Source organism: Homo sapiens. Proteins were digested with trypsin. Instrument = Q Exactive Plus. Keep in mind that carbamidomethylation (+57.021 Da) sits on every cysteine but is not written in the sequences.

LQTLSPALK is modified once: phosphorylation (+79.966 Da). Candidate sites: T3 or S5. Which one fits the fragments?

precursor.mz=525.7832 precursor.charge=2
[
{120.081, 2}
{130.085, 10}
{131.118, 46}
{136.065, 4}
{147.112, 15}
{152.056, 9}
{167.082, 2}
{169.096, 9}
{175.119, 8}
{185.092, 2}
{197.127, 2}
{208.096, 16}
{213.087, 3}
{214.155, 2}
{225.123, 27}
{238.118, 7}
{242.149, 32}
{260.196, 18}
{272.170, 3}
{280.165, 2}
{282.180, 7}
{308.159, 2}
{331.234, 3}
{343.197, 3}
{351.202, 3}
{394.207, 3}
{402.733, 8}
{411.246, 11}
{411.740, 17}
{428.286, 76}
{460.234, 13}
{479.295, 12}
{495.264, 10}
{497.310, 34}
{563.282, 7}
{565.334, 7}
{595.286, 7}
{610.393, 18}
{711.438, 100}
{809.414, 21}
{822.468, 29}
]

A fit to b3 at 343.197 and y5 at 595.286 is obtained with S5 and not with T3. So it is S5: LQTLS(+79.97)PALK.

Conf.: 99%
Matched peaks: 130.085 = y1-NH3, 147.112 = y1, 169.096 = int PA, 214.155 = a2, 225.123 = b2-NH3, 242.149 = b2, 260.196 = y2, 282.180 = int PAL, 331.234 = y3, 343.197 = b3, 428.286 = y4, 460.234 = y8-H2O^2, 497.310 = y5-H3PO4, 595.286 = y5, 610.393 = y6-H3PO4, 711.438 = y7-H3PO4, 809.414 = y7